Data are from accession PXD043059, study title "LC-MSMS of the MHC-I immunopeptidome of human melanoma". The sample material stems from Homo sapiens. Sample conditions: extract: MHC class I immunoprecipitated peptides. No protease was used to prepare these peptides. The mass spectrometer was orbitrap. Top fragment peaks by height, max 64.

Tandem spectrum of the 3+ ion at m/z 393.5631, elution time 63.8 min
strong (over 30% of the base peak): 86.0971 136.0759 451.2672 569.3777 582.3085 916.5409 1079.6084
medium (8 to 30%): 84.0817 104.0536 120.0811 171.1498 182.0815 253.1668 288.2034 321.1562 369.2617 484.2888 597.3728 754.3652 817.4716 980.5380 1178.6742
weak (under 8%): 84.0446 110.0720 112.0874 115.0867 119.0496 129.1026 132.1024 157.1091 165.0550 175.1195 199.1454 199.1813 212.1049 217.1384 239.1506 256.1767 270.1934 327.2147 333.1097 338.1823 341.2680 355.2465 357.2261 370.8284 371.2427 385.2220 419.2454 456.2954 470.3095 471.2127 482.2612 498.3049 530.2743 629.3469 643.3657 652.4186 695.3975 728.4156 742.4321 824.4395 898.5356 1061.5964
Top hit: VVRELMLRY
Conf.: 99%
Modifications: none | Molecular formula: C53H91N15O13S | Monoisotopic mass: 1177.6641 Da | Precursor mass error: +2.8 ppm | Share of listed intensity explained: 72% | Bond coverage: 8 of 8 | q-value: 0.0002 | From protein: N-alpha-acetyltransferase 25, NatB auxiliary subunit (NAA25, Q14CX7) | Neutral mass: 1177.667 Da
Assigned peaks:
1079.6084 y8
136.0759 imm(Y)
86.0971 imm(L/I)
451.2672 y3
582.3085 y4
569.3777 a5
980.5380 y7
1178.6742 p
597.3728 b5
104.0536 imm(M)
484.2888 b4
171.1498 a2
182.0815 y1
321.1562 y2-NH3
338.1823 y2
456.2954 a4
1061.5964 y8-H2O
824.4395 y6
498.3049 int(VREL)
256.1767 int(VR)
112.0874 imm(R-NH3)
84.0446 imm(E-H2O)
355.2465 b3
270.1934 int(LR)
385.2220 int(VRE)
695.3975 y5
482.2612 y7-NH3^2
199.1454 b2
728.4156 b6
530.2743 int(RELM)